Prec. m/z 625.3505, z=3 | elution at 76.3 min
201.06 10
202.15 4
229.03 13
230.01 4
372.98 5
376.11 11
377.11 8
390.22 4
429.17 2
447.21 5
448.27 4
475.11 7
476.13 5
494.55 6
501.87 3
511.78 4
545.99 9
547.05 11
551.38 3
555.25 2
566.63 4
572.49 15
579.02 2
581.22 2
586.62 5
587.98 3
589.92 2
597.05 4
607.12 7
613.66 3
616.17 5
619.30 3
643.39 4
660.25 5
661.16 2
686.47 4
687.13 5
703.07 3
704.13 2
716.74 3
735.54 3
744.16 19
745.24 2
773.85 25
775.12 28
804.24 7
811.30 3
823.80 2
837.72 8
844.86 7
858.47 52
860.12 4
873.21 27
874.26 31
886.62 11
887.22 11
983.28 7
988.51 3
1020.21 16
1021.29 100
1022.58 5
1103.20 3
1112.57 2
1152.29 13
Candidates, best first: {"KAELIAFEDLGAEALRK": "90%"}
Mods: none | Explained intensity: 14% | Bond coverage: 6 of 16 | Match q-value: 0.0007 | Residues whose order the peaks leave open: A2-E3, A6-F7, E8-D9, G11-K17
Ions assigned: 873.21 [y16(2+)], 773.85 [y14(2+)], 744.16 [y7], 551.38 [y10(2+)], 745.24 [y7 13C], 429.17 [y8(2+)], 555.25 [b5], 1112.57 [b10-H2O]

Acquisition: Enzymatic digestion was performed using trypsin. Recorded with CID fragmentation (instrument: Orbitrap Fusion Lumos). Fragment tolerance: 0.5 m/z.